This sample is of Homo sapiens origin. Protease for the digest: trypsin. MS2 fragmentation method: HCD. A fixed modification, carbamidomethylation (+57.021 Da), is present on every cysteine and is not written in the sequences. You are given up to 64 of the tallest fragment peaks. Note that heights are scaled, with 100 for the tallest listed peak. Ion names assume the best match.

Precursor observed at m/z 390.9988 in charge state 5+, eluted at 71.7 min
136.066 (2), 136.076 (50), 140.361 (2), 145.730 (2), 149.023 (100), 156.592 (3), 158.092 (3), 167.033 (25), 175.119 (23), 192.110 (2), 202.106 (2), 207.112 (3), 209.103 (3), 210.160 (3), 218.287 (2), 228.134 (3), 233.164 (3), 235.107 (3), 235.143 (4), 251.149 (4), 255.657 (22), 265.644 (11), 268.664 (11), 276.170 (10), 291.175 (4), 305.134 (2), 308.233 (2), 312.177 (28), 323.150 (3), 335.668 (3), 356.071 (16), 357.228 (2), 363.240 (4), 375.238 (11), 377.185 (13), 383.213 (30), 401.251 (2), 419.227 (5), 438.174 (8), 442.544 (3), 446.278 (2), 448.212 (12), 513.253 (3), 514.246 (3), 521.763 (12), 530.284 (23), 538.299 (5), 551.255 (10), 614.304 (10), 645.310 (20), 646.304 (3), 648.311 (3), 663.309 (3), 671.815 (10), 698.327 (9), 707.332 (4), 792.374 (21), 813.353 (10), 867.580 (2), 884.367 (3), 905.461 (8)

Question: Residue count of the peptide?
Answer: A total of 16 residues.

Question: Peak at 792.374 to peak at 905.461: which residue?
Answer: Between the peaks lies a gap of 113.087, matching leucine or isoleucine (L/I), for which the residue mass is 113.084.

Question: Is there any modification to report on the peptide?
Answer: Yes; deamidation on N6.

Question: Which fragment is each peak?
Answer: y1+ +R 175.119 | y2+ +H 312.177 | y2++ 156.592 | y3+ +A 383.213 | y3++ 192.110 | y4+ +F 530.284 | y4++ 265.644 | y5+ +D 645.310 | y6+ +F 792.374 | y7+ +L 905.461 | y8++ +H 521.763 | y10++ +GQ 614.304 | y11++ +N[Deamidated] 671.815 | y11+++ 448.212 | y12++ +A 707.332 | b2+ +FK 276.170 | b3+ +V 375.238 | b4+ +Y 538.299 | y1-NH3+ 158.092 | y4-NH3+ 513.253 | y11-NH3++ 663.309 | y12-H2O++ 698.327 | b3-H2O+ 357.228 | int YA-CO 207.112 | int AH 209.103 | int YA 235.107 | int HL 251.149 | int N[Deamidated]GQH 438.174 | Imm-Y 136.076

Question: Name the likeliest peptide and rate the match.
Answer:
- FKVYAN[Deamidated]GQHLFDFAHR: confident, 98%

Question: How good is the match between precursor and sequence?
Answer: +2.0 ppm, based on a calculated m/z of 390.9980.

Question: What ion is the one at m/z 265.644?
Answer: The peak at m/z 265.644 is assigned to y4++, which represents the last 4 residues (FAHR), charge 2+.

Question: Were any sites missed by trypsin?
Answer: The sequence shows 1: after K2.